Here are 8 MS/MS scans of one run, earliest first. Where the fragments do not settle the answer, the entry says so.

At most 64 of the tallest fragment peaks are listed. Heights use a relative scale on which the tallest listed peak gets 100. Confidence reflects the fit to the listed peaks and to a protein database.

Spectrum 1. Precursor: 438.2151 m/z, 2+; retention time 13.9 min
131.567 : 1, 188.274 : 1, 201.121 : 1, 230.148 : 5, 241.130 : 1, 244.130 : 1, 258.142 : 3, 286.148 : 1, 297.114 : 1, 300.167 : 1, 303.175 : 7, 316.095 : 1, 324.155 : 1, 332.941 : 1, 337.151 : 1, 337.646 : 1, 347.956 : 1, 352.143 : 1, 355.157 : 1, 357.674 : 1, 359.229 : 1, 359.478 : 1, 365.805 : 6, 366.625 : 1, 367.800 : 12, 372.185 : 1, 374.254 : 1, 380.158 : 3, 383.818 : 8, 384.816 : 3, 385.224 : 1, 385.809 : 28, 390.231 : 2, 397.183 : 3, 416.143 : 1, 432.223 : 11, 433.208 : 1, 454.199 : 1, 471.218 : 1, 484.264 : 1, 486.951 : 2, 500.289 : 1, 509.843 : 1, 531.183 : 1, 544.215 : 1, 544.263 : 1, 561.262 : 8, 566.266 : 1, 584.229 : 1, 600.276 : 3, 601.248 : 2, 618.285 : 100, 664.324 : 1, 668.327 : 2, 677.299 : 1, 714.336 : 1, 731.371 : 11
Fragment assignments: no ion series assigned
ID: none found

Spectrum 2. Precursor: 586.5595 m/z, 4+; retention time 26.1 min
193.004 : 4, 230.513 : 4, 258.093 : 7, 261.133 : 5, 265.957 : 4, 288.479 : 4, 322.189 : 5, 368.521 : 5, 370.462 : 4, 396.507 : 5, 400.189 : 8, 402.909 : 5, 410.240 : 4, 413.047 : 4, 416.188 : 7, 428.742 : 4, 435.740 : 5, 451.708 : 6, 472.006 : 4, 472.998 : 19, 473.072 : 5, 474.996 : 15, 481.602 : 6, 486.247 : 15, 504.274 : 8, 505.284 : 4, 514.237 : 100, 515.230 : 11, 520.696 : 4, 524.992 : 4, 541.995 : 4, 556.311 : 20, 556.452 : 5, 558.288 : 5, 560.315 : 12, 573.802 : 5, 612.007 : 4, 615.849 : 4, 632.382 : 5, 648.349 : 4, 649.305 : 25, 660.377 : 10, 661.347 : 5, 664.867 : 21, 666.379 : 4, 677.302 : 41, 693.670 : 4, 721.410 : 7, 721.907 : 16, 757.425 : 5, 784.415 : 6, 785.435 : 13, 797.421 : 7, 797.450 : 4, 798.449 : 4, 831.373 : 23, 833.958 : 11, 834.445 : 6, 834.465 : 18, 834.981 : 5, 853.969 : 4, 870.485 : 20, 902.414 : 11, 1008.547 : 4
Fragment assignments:
| m/z | ion |
|---|---|
| 560.315 | y4 |
| 870.485 | y7 +PNV |
| 435.740 | y7 2+ |
| 504.274 | y8 2+ +H |
| 664.867 | y11 2+ +AIH |
| 721.410 | y12 2+ +I |
| 785.435 | y14 2+ +GA |
| 833.958 | y15 2+ +P |
| 556.311 | y15 3+ |
| 400.189 | b3 +RDQ |
| 514.237 | b4 +N |
| 677.302 | b5 +Y |
| 831.373 | b7 +PG |
| 416.188 | b7 2+ |
| 902.414 | b8 +A |
| 451.708 | b8 2+ |
| 649.305 | a5 |
| 322.189 | AIH internal |
| 410.240 | PGAIA internal |
| 834.465 | y15 2+ 13C |
ID: RDQNYPGAIAIHHPNVAE(cam)KR
Conf.: 45%
Runners-up: RDQNYPGAIAIHHPNVAEK(cam)R (prob. 25%); something else (prob. 30%)
The site of the modification is ambiguous.

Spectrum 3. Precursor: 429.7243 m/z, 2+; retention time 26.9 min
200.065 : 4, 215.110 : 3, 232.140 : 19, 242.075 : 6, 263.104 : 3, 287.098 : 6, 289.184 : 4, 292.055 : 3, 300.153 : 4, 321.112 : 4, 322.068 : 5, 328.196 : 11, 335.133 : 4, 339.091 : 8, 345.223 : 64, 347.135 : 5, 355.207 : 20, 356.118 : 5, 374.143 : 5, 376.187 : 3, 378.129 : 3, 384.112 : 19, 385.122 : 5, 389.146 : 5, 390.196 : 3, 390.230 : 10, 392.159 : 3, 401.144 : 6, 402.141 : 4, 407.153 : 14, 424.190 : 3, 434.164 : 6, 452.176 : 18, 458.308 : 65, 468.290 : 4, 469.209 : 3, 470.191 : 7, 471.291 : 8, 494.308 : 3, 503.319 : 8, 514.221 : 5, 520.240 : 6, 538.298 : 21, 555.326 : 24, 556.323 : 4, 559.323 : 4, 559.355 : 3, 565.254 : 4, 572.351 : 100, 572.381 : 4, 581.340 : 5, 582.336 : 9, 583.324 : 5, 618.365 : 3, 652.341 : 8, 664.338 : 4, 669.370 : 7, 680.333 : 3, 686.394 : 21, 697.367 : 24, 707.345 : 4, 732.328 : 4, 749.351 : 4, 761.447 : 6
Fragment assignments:
| m/z | ion |
|---|---|
| 232.140 | y2 +GR |
| 345.223 | y3 +L |
| 458.308 | y4 +L |
| 572.351 | y5 +N |
| 686.394 | y6 +N |
| 287.098 | b2 +(cam)-DN |
| 401.144 | b3 +N |
| 514.221 | b4 +L |
| 328.196 | y3-NH3 |
| 555.326 | y5-NH3 |
| 669.370 | y6-NH3 |
| 384.112 | b3-NH3 |
ID: (cam)-DNNLLGR
Conf.: 85%
Runners-up: D(cam)NNLLGR (prob. 5%)
The site of the modification is ambiguous.
Elemental formula: C34H59N13O13; Error: -1.7 ppm

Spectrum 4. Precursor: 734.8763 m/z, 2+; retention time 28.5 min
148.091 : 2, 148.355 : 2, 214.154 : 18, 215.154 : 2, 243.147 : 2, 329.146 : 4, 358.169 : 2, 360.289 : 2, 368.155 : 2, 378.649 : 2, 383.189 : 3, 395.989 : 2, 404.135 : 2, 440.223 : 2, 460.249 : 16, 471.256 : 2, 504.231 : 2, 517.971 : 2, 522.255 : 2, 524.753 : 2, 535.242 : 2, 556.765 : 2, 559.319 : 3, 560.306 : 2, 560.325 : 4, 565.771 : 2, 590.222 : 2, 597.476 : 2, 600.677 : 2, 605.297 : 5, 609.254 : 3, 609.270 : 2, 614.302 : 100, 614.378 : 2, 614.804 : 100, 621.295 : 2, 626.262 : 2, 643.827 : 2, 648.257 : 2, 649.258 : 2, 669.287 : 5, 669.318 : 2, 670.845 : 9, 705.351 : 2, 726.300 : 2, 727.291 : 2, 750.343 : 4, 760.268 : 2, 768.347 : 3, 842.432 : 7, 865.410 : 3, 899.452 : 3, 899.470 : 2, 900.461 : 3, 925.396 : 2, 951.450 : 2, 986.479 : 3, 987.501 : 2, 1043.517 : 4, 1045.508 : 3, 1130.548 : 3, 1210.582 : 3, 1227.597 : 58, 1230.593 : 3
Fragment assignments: no ion series assigned
ID: unidentified

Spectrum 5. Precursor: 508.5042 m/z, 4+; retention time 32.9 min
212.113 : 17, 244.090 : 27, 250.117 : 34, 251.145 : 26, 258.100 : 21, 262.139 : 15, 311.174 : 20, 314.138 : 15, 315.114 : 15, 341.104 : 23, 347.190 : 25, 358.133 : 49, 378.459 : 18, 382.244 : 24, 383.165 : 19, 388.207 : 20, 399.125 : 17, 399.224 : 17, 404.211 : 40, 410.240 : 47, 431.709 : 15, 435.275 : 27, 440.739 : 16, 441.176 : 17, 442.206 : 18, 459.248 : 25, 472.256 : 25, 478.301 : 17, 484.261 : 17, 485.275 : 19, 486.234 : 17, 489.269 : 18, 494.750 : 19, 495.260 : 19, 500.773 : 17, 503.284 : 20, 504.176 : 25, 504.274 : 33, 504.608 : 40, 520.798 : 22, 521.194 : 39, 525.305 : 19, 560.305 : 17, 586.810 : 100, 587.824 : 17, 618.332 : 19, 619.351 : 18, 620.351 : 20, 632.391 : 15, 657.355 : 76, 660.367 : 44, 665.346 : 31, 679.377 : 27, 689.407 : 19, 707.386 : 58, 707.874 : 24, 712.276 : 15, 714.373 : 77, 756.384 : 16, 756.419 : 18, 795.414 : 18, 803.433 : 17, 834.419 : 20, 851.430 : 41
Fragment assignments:
| m/z | ion |
|---|---|
| 347.190 | y3 +AEK |
| 560.305 | y5 +NV |
| 657.355 | y6 +P |
| 851.430 | y7 +H(cam) |
| 494.750 | y8 2+ +H |
| 586.810 | y10 2+ +AI |
| 707.386 | y13 2+ +GAI |
| 504.274 | y14 3+ +P |
| 244.090 | b2 +DQ |
| 358.133 | b3 +N |
| 521.194 | b4 +Y |
| 834.419 | y7-NH3 |
| 486.234 | y8-NH3 2+ |
| 341.104 | b3-NH3 |
| 504.176 | b4-NH3 |
| 410.240 | PGAIA internal |
| 504.608 | y14 3+ 13C |
ID: DQNYPGAIAIHH(cam)PNVAEK
Conf.: 35%
Runners-up: DQNYPGAIAIHHPNVAE(cam)K (prob. 35%); something else (prob. 30%)
The site of the modification is ambiguous.

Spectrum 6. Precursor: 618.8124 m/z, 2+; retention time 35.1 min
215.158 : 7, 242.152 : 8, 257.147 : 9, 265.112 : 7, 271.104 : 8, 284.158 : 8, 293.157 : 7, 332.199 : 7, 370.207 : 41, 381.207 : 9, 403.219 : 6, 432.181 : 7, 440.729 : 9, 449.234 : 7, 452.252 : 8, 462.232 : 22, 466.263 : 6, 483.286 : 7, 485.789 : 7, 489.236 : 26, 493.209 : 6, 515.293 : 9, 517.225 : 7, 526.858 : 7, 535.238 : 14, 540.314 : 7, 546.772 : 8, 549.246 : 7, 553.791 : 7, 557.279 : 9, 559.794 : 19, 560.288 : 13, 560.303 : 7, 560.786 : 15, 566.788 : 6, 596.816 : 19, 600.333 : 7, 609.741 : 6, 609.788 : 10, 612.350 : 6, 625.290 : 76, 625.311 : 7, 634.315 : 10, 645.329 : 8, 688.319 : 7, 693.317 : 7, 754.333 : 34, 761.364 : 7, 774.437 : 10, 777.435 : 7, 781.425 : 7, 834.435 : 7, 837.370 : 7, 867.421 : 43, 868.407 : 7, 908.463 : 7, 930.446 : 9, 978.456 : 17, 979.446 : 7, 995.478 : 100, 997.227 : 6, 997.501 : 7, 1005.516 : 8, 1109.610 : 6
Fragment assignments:
| m/z | ion |
|---|---|
| 462.232 | y4 |
| 625.290 | y5 +Y |
| 754.333 | y6 +E |
| 867.421 | y7 +L |
| 995.478 | y8 +Q |
| 242.152 | b2 +(cam)-AI |
| 370.207 | b3 +Q |
| 483.286 | b4 +L |
| 978.456 | y8-NH3 |
| 489.236 | y8-H2O 2+ |
| 466.263 | b4-NH3 |
ID: (cam)-AIQLEYSEAR
Conf.: 70%
Runners-up: something else (prob. 30%)

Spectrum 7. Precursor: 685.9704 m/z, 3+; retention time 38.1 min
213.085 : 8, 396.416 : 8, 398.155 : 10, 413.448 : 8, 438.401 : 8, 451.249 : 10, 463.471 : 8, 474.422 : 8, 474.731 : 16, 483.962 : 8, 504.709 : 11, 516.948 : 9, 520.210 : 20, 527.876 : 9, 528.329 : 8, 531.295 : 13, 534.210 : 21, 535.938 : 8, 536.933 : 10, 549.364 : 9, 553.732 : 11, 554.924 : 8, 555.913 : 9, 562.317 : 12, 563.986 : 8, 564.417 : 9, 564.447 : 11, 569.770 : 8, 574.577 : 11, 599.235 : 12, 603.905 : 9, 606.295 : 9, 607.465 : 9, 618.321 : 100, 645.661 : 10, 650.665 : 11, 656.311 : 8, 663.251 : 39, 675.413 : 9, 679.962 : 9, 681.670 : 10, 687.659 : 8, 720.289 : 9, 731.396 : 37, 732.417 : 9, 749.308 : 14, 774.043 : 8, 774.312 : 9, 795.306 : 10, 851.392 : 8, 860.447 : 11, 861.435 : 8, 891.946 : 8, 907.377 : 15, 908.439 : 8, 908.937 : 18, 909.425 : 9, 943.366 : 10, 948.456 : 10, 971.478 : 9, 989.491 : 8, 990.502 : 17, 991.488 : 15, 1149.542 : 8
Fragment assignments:
| m/z | ion |
|---|---|
| 531.295 | y4 |
| 618.321 | y5 +S |
| 731.396 | y6 +I |
| 860.447 | y7 +E |
| 989.491 | y8 +E |
| 1149.542 | y9 +C(cam) |
| 907.377 | b8 |
| 534.210 | b9 2+ +C(cam) |
| 663.251 | b11 2+ +EE |
| 971.478 | y8-H2O |
| 679.962 | p-H2O 3+ |
ID: (cam)-NPC(cam)HNGGLC(cam)EEISQEVR
Conf.: 20%
Runners-up: NPC(cam)H(cam)NGGLC(cam)EEISQEVR (prob. 10%); something else (prob. 70%)
The site of the modification is ambiguous.

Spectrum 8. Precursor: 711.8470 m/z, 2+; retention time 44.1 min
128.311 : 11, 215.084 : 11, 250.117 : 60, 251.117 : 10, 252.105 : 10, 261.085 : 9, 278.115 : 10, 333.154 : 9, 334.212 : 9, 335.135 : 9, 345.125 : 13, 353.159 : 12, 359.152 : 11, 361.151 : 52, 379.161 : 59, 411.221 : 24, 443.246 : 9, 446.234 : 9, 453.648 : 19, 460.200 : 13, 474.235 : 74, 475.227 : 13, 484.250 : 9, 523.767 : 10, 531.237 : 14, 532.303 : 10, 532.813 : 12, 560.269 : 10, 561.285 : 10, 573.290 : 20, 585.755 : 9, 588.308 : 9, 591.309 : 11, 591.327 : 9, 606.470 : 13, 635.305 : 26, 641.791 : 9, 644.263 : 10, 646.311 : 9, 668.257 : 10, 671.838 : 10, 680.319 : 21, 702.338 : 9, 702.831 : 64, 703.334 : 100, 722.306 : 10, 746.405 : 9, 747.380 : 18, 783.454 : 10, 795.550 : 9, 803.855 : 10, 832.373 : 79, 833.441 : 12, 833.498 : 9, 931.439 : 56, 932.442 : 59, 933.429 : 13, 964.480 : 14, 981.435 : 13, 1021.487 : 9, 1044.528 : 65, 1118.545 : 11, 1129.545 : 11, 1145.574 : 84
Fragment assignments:
| m/z | ion |
|---|---|
| 411.221 | y3 +TYK |
| 703.334 | y5 +YE |
| 832.373 | y6 +E |
| 931.439 | y7 +V |
| 1044.528 | y8 +L |
| 1145.574 | y9 +T |
| 573.290 | y9 2+ |
| 278.115 | b2 +(cam)-GY |
| 379.161 | b3 +T |
| 591.309 | b5 +LV |
| 646.311 | y10-NH3 2+ |
| 361.151 | b3-H2O |
| 474.235 | b4-H2O |
| 702.338 | b6-H2O |
| 250.117 | a2 |
| 702.831 | p-H2O 2+ |
| 932.442 | y7 13C |
ID: (cam)-GYTLVEYETYK
Conf.: 70%
Runners-up: something else (prob. 30%)

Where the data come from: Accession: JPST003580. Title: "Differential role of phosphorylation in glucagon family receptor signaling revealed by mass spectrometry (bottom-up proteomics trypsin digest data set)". Source organism: Homo sapiens. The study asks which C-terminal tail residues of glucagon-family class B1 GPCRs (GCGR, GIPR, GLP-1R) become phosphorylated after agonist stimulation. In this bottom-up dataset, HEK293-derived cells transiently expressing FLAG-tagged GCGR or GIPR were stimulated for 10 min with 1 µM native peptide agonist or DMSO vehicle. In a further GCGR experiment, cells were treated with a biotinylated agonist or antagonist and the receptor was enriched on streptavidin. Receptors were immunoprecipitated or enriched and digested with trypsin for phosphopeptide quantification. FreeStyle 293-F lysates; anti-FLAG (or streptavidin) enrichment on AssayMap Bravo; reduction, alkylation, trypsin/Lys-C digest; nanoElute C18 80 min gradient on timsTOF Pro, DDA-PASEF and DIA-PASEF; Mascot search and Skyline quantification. The sample: strain: FreeStyle 293-F; material: cells; treatment: vehicle (DMSO); time: 10 min. The digestion used trypsin.